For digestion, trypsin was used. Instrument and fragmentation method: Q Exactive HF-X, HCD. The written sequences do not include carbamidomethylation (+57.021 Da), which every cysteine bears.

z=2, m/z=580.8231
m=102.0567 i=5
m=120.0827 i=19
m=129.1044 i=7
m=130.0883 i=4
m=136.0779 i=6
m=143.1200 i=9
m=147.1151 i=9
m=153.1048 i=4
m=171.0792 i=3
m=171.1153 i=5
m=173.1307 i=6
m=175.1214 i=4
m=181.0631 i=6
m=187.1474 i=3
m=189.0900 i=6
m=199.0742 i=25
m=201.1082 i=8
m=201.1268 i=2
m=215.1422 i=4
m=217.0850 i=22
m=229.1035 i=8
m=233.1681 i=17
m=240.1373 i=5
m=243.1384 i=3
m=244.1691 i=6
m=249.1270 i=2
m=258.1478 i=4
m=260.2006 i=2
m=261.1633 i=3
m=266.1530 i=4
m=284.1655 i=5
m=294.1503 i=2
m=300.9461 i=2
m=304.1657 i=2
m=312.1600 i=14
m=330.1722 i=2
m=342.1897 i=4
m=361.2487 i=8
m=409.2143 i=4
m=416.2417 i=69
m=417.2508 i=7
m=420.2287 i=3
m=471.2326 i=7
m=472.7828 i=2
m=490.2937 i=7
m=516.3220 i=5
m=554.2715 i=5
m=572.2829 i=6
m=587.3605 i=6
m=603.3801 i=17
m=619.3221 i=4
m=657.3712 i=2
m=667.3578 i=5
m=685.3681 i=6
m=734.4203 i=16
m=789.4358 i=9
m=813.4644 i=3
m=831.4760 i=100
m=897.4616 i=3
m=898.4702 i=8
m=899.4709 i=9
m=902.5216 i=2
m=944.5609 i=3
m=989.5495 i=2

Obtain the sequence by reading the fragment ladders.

A precursor at m/z 580.8231 with charge 2+ means a neutral mass of 1159.632 Da.

y ions, from the C-terminus, starting at water plus a proton (19.018):
y1 147.1151: +128.0973 = K
y2 260.2006: +113.0855 = L/I
y3 361.2487: +101.0481 = T
y4 490.2937: +129.0450 = E
y5 603.3801: +113.0864 = L/I
y6 734.4203: +131.0402 = M
y7 831.4760: +97.0557 = P
y8 944.5609: +113.0849 = L/I
Gap between the last y ion and the whole peptide (MH+): 216.08 = a gap that could be D + T, or E + S

b ladder from the N-terminus, baseline proton = 1.007:
b2 217.0850: +216.0777 = a gap that could be D + T, or E + S
b3 330.1722: +113.0872 = L/I

Sequence with mass gaps: {216.0777}LPMLETLK. L stands for leucine or isoleucine, which have the same mass.

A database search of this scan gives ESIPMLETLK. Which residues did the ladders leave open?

ES accounts for the 216.0777 gap (calc. 216.075).
Calculated mass 1159.616 Da; observed 1159.632 Da.

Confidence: 0.99
Fragment ions: y1 +K 147.12; y2 +L 260.20; y3 +T 361.25; y4 +E 490.29; y5 +L 603.38; y6 +M 734.42; y7 +P 831.48; y7^2 416.24; y8 +I 944.56; y8^2 472.78; b2 +ES 217.09; b3 +I 330.17; y1-18 129.10; y1-17 130.09; y7-18 813.46; b2-18 199.07; b3-18 312.16; b4-18 409.21; a1 102.06; a2 189.09; int. SI-28 173.13; int. TL-28 187.15; int. PM-28 201.11; int. SI 201.13; int. TL 215.14; int. PM 229.10; int. LE 243.14; int. IPM 342.19; int. PMLE 471.23; int. PMLET 572.28; int. PMLETL 685.37
Apparently also in the isolation window: GLSLGIAQWSK, 2+, precursor 580.34. Ions: b2 171.12; b3 258.15; y3 420.23; y7 789.44; y8 902.52; y9 989.55